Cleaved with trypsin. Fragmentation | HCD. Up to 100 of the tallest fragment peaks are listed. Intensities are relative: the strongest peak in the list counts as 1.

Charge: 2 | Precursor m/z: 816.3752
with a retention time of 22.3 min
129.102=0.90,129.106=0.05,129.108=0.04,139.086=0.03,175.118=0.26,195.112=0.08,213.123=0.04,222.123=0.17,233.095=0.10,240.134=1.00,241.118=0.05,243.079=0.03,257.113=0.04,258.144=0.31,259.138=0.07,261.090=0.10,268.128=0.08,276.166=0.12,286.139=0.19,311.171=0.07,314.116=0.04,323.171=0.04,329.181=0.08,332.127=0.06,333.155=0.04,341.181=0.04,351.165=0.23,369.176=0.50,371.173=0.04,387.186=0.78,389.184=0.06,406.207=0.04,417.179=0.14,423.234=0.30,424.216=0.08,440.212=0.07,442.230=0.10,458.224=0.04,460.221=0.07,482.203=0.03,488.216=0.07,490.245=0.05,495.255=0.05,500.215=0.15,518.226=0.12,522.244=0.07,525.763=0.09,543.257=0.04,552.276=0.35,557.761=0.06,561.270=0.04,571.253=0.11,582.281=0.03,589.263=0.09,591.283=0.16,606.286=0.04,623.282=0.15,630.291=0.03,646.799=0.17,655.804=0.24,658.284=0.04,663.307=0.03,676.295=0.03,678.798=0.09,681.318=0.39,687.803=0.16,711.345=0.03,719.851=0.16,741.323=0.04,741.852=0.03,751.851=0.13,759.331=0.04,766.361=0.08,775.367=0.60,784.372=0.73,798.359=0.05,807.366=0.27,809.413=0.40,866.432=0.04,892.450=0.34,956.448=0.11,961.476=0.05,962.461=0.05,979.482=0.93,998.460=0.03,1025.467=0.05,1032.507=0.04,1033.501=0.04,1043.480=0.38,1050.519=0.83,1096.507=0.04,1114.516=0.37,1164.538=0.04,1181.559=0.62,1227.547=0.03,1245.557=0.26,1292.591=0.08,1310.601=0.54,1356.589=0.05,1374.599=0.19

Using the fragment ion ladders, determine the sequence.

The neutral mass of the precursor (m/z 816.3752, 2+) is 1630.736 Da.

Take water plus a proton (19.018) as the start and read the y series from the C-terminus:
y1 175.118: +156.100 = R
y2 276.166: +101.048 = T
y3 423.234: +147.068 = F
y4 552.276: +129.042 = E
y5 681.318: +129.042 = E
y6 809.413: +128.095 = K
y7 956.448: +147.035 = M(+15.99)
y8 1043.480: +87.032 = S
y9 1114.516: +71.036 = A
y10 1245.557: +131.041 = M
y11 1374.599: +129.042 = E
Whole peptide (MH+) minus the last y ion: 257.14 = a gap that fits E + K, or R + T (order open)

b ions read from the N-terminal end; the starting point is a proton (1.007):
b2 258.144: +257.137 = a gap that fits E + K, or R + T (order open)
b3 387.186: +129.042 = E
b4 518.226: +131.040 = M
b5 589.263: +71.037 = A
b6 676.295: +87.032 = S
b? 1356.589: +680.294 = an unread stretch
End of the b ladder to MH+ - H2O: 257.14 = a gap that fits E + K, or R + T (order open)

These steps get as far as (257.137 Da)EMASM(+15.99)KEEFTR, leaving the gaps open.

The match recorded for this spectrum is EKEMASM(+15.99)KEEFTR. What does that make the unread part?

The gap of 257.137 is EK, calculated 257.138.
Whole peptide: calculated 1630.733 Da, measured 1630.736.

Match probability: 0.99
Peak labels: y1 = 175.12; int. EM-CO = 233.10; b2-H2O = 240.13; b2-NH3 = 241.12; int. EM-H2O = 243.08; b2 = 258.14; y2-NH3 = 259.14; int. EM = 261.09; y2 = 276.17; int. EMA-H2O = 314.12; int. EMA = 332.13; b3-H2O = 369.18; int. KEM-H2O = 371.17; b3 = 387.19; int. KEM = 389.18; y3-NH3 = 406.21; y3 = 423.23; int. KEMA = 460.22; y8-CH4SO^2+ = 490.25; b4-H2O = 500.22; b4 = 518.23; y8^2+ = 522.24; y9-CH4SO^2+ = 525.76; y4 = 552.28; y9^2+ = 557.76; a5 = 561.27; b5-H2O = 571.25; b5 = 589.26; y10-CH4SO^2+ = 591.28; y10^2+ = 623.28; y11-CH4SO^2+ = 655.80; b6-H2O = 658.28; y5-H2O = 663.31; b6 = 676.30; b11^2+ = 678.80; y5 = 681.32; y11^2+ = 687.80; y12-CH4SO^2+ = 719.85; y12^2+ = 751.85; b7-CH4SO = 759.33; precursor-CH4SO^2+ = 784.37; precursor-H2O^2+ = 807.37; y6 = 809.41; y7-CH4SO = 892.45; y7 = 956.45; y8-CH4SO = 979.48; y8-H2O = 1025.47; y8 = 1043.48; y9-CH4SO = 1050.52; y9-H2O = 1096.51; y9 = 1114.52; y10-CH4SO = 1181.56; y10-H2O = 1227.55; y10 = 1245.56; y11-CH4SO = 1310.60; b11 = 1356.59; y11 = 1374.60